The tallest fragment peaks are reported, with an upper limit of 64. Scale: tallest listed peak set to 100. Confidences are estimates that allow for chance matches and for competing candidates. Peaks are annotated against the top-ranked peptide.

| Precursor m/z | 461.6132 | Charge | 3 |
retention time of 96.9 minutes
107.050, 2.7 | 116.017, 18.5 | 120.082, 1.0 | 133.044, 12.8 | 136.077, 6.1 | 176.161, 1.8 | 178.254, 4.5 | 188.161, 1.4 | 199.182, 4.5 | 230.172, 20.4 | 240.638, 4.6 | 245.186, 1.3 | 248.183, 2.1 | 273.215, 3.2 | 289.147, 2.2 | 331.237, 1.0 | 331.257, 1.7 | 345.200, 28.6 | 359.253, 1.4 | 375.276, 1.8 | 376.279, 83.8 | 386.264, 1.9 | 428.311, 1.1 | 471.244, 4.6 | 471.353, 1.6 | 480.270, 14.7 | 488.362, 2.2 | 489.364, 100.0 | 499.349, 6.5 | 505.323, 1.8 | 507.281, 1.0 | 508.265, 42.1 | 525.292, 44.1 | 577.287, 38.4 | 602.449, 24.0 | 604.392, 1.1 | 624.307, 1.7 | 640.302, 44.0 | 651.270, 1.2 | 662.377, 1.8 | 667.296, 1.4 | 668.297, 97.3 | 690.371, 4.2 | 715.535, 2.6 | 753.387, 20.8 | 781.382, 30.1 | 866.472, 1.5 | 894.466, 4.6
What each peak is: 376.279 y(1) +K(+229.16) | 489.364 y(2) +L | 245.186 y(2)++ | 602.449 y(3) +L | 715.535 y(4) +L | 345.200 b(1) +(+229.16)-D | 508.265 b(2) +Y | 668.297 b(3) +C(+57.02) | 781.382 b(4) +L | 894.466 b(5) +L | 359.253 y(1)-NH3 | 471.353 y(2)-H2O | 480.270 a(2) | 640.302 a(3) | 753.387 a(4) | 866.472 a(5) | 133.044 Imm-C(cam) | 136.077 Imm-Y | 230.172 cleaved tag
Sequences that fit:
  (+229.16)-DYC(+57.02)LLLK(+229.16) (very strong, 99%)
Modifications: a TMT 6/10/11-plex tag on the N-terminus, carbamidomethylation on C3 and a TMT 6/10/11-plex tag on K7
Molecular formula: C58[13C]8H109N11[15N]2O16S
From protein: Hydrogenase (NiFe) small subunit HydA (Dhaf_2743, B8FWF7)
Location: 255-261
Organism: Desulfitobacterium hafniense
Residues the ladder does not order: none

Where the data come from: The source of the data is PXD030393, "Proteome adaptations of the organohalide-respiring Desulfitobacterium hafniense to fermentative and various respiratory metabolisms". The material is from Desulfitobacterium hafniense DCB-2. Conditions of this sample: strain: DCB-2; material: cells; extract: OFF-Gel peptide fraction; fraction: 05. The sample was digested using trypsin. Run on Orbitrap Fusion Lumos, fragmented with HCD.